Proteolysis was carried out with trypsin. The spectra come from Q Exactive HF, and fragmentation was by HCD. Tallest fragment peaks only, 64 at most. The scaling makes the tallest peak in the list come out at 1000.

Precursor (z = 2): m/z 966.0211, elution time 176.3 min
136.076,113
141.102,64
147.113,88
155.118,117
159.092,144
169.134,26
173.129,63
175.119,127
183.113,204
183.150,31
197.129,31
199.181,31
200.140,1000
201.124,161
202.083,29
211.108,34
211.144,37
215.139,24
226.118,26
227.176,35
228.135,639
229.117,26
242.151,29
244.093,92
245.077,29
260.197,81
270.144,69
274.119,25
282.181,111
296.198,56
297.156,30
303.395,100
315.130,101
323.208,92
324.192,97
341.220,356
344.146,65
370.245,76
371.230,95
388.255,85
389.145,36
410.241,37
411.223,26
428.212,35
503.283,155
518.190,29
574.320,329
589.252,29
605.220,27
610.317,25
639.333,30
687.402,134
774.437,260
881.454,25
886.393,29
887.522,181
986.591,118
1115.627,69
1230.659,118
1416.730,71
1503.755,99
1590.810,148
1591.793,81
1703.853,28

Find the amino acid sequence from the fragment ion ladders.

The precursor has m/z 966.0211 and charge 2+, which gives a neutral mass of 1930.028 Da.

For the y series, read from the C-terminus and start from water plus a proton (19.018):
y1 147.113: +128.095 = K
y2 260.197: +113.084 = L/I
y3 388.255: +128.058 = Q
y4 503.283: +115.028 = D
y5 574.320: +71.037 = A
y6 687.402: +113.082 = L/I
y7 774.437: +87.035 = S
y8 887.522: +113.085 = L/I
y9 986.591: +99.069 = V
y10 1115.627: +129.036 = E
y11 1230.659: +115.032 = D
y12 1416.730: +186.071 = W
y14 1590.810: +174.080 = perhaps S + S
Beyond the last y ion, up to the whole peptide (MH+): 340.22 = a gap (residues unknown)

Reading the b ions from the N-terminus, with a proton (1.007) as the start:
b2 228.135: +227.128 = a gap that could be A + R, or L/I + N, or Q + V
b3 341.220: +113.085 = L/I

Result: [gap 227.128]L[gap 174.080]WDEVLSLADQLK, incomplete where a mass is shown. Each L may be isoleucine.

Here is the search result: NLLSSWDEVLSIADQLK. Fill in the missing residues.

- NL: calculated 227.127, observed 227.128
- SS: calculated 174.064, observed 174.080
The whole peptide comes to 1930.005 Da, against 1930.028 measured.

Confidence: very strong
Assignments: 147.113 (y1) | 159.092 (immonium W) | 173.129 (LS-CO internal) | 183.113 (LS-H2O internal) | 199.181 (LL-CO internal) | 200.140 (a2) | 201.124 (LS internal) | 211.108 (b2-NH3) | 227.176 (LL internal) | 228.135 (b2) | 229.117 (EV internal) | 242.151 (QL internal) | 244.093 (DQ internal) | 245.077 (DE internal) | 260.197 (y2) | 274.119 (SW internal) | 315.130 (ADQ internal) | 323.208 (b3-H2O) | 324.192 (b3-NH3) | 341.220 (b3) | 344.146 (DEV internal) | 370.245 (y3-H2O) | 371.230 (y3-NH3) | 388.255 (y3) | 389.145 (SWD internal) | 410.241 (b4-H2O) | 411.223 (b4-NH3) | 428.212 (IADQ internal) | 503.283 (y4) | 518.190 (SWDE internal) | 574.320 (y5) | 687.402 (y6) | 774.437 (y7) | 887.522 (y8) | 986.591 (y9) | 1115.627 (y10) | 1230.659 (y11) | 1416.730 (y12) | 1590.810 (y14)